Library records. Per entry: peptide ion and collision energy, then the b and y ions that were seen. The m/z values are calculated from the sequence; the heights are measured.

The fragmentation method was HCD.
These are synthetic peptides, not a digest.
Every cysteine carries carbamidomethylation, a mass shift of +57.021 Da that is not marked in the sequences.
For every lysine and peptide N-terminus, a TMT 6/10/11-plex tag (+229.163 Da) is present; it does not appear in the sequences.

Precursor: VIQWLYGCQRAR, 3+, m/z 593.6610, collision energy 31
175.119	83	y(1)
246.156	11	y(2)
265.662	6	y(4)^2+
329.239	25	b(1)
345.677	4	y(5)^2+
374.188	8	y(6)^2+
402.257	3	y(3)
442.323	21	b(2)
455.719	14	y(7)^2+
512.261	8	y(8)^2+
530.316	4	y(4)
570.381	100	b(3)
605.301	8	y(9)^2+
669.330	12	y(10)^2+
690.346	3	y(5)
725.872	41	y(11)^2+
747.368	15	y(6)
756.461	86	b(4)
767.414	26	b(10)^2+
802.932	30	b(11)^2+
869.545	45	b(5)
910.431	20	y(7)
1023.515	5	y(8)
1032.608	9	b(6)
1089.629	4	b(7)

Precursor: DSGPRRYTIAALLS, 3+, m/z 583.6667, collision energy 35
106.050	10	y(1)
219.134	25	y(2)
345.197	41	b(1)
432.229	1	b(2)
449.756	4	b(6)^2+
638.354	3	b(9)^2+
659.385	4	y(12)^2+
673.873	23	b(10)^2+
702.902	31	y(13)^2+
709.391	100	b(11)^2+
765.933	75	b(12)^2+
822.475	5	b(13)^2+

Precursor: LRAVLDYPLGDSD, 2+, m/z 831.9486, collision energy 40
134.045	3	y(1)
221.077	12	y(2)
343.254	6	b(1)
449.290	100	b(6)^2+
499.355	5	b(2)
506.209	1	y(5)
530.821	15	b(7)^2+
570.393	2	b(3)
579.348	15	b(8)^2+
603.262	5	y(6)
635.890	2	b(9)^2+
664.400	1	b(10)^2+
669.461	4	b(4)
721.914	3	b(11)^2+
766.325	1	y(7)
782.545	4	b(5)
897.572	57	b(6)
1060.635	9	b(7)

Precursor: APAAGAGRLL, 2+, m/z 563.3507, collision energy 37
132.102	2	y(1)
245.186	8	y(2)
301.207	94	b(1)
398.260	3	b(2)
401.287	2	y(3)
413.251	5	y(9)^2+
441.261	43	b(8)^2+
458.309	2	y(4)
469.297	12	b(3)
497.803	5	b(9)^2+
529.346	2	y(5)
540.334	15	b(4)
586.367	8	y(6)
597.356	21	b(5)
657.404	10	y(7)
668.393	11	b(6)
725.414	8	b(7)
728.441	10	y(8)
825.494	100	y(9)